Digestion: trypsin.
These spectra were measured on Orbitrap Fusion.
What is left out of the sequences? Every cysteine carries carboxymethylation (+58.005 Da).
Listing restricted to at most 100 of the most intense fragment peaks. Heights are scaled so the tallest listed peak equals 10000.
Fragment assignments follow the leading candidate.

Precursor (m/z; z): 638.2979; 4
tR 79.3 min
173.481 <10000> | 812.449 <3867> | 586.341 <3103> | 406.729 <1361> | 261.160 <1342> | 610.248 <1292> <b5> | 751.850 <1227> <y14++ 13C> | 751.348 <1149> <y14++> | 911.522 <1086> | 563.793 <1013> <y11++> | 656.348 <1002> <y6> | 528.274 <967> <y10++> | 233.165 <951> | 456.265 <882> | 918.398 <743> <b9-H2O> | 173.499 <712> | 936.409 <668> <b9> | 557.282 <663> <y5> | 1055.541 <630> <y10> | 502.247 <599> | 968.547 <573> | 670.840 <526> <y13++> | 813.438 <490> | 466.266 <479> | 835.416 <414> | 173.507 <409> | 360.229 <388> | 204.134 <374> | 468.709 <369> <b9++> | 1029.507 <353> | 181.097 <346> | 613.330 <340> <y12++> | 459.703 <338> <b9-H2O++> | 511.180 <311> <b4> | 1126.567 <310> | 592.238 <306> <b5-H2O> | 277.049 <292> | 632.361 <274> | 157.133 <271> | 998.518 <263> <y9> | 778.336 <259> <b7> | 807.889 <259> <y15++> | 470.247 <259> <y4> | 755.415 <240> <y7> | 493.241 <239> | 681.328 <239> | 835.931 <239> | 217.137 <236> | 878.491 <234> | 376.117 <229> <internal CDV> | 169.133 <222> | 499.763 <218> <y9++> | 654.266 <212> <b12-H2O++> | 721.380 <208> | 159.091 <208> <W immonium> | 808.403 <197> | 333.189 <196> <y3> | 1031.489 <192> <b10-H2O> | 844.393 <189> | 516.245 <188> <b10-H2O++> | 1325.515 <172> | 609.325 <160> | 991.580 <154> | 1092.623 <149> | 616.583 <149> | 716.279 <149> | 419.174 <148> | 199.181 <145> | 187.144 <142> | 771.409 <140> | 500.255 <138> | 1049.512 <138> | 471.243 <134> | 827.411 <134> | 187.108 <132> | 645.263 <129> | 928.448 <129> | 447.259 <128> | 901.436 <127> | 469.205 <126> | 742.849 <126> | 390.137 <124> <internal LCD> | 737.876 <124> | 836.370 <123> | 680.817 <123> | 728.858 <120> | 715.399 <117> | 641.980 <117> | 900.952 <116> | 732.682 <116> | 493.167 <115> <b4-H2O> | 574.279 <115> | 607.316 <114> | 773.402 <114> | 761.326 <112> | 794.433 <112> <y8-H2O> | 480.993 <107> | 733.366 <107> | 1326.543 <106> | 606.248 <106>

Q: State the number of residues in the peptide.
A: Its length is 24 residues.

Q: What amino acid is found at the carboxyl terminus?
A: Arginine (R).

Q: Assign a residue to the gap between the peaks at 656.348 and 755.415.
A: The separation is 99.067, consistent with valine (V) at residue mass 99.068.

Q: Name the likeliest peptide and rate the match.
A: EDHEVPAGTLCDVAGWGVVSHTGR, 99%

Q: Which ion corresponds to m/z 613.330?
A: m/z 613.330 is due to y12++, that is, the last 12 residues (VAGWGVVSHTGR), charge 2+.

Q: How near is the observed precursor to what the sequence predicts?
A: The error is +0.8 ppm, given a calculated m/z of 638.2974.

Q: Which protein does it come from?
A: Complement factor D (CFD, P51779), residues 139 to 162 (not unique: other genes encoding it, 1).

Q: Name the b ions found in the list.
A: b4, b5, b7 and b9.